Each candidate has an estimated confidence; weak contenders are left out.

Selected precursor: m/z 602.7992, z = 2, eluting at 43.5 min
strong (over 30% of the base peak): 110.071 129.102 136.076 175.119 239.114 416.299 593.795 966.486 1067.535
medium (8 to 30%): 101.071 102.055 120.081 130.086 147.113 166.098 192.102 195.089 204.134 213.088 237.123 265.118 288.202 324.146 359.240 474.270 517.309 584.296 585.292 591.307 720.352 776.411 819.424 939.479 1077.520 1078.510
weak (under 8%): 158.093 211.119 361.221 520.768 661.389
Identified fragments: 110.07: immonium H, 966.49: y8, 175.12: y1, 593.80: parent-H2O++, 239.11: b2, 1067.54: y9, 819.42: y7, 720.35: y6, 591.31: y5, 102.06: immonium E, 120.08: immonium F, 158.09: y1-NH3, 211.12: a2, 361.22: y3
Hits:
  HTFVETESVR (confidence 99%)
Mods: none; Monoisotopic mass: 1203.5884 Da; Matched intensity: 46%; Backbone bonds with an ion: 7 of 9; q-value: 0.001; Peptide ends: one end was not made by the enzyme; Residues the ladder does not order: T6-E7, S8-V9

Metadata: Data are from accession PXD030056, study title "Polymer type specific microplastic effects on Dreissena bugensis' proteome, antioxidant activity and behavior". Sample from Dreissena rostriformis bugensis. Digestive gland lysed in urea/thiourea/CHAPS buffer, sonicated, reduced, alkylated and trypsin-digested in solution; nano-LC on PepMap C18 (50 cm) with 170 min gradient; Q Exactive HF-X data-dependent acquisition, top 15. Protease used: trypsin. Instrument = Q Exactive HF-X.